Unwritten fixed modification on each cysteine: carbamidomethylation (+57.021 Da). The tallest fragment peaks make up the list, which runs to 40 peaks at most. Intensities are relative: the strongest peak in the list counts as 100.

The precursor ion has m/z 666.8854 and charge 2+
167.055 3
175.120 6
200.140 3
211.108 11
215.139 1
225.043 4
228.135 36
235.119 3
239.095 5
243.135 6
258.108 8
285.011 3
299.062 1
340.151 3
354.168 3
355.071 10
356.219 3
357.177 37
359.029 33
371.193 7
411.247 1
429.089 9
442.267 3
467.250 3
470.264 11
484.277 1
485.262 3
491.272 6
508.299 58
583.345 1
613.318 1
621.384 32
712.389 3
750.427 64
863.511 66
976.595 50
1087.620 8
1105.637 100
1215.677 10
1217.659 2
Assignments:
m/z 175.120: y1 +R
m/z 411.247: y3 +HV
m/z 508.299: y4 +P
m/z 621.384: y5 +I
m/z 750.427: y6 +E
m/z 863.511: y7 +I
m/z 976.595: y8 +L
m/z 1105.637: y9 +E
m/z 228.135: b2 +VQ
m/z 357.177: b3 +E
m/z 470.264: b4 +L
m/z 583.345: b5 +I
m/z 712.389: b6 +E
m/z 491.272: y4-NH3
m/z 1087.620: y9-H2O
m/z 1215.677: y10-H2O
m/z 211.108: b2-NH3
m/z 340.151: b3-NH3
m/z 200.140: a2
m/z 442.267: a4
m/z 215.139: internal EL-CO
m/z 235.119: internal PH
m/z 243.135: internal EL
m/z 258.108: internal QE
m/z 356.219: internal ELI
m/z 371.193: internal QEL
m/z 484.277: internal QELI
m/z 485.262: internal ELIE
Potential peptides:
* VQELIEIPHVR, probability 0.99
Modified residues: none
Elemental formula: C60H101N17O17
Mass error: +0.1 ppm
Matched intensity: 88%
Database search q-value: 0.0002
Source protein: NIF3-like protein 1 (LOC113504423, A0A7E5WP16)
Taxon: Trichoplusia ni
Precursor neutral mass: 1331.756 Da
Residues whose order the peaks leave open: V1-Q2, H9-V10

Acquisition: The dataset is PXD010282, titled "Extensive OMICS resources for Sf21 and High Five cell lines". The study's record names Spodoptera frugiperda and Trichoplusia ni. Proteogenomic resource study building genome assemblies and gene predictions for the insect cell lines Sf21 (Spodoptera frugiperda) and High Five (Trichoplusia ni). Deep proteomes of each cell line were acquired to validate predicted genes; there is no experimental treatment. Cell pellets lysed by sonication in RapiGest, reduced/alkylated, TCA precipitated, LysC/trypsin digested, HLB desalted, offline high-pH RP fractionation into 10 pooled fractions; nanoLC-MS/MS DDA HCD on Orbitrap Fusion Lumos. Conditions of this sample: strain: High Five; material: cells; extract: tryptic peptides, high pH reversed-phase prefractionated; method: MaxQuant Andromeda peak list, HCD FTMS. Digested with trypsin. Multiply charged fragments may be listed at their singly charged m/z, since the data were charge-deconvoluted.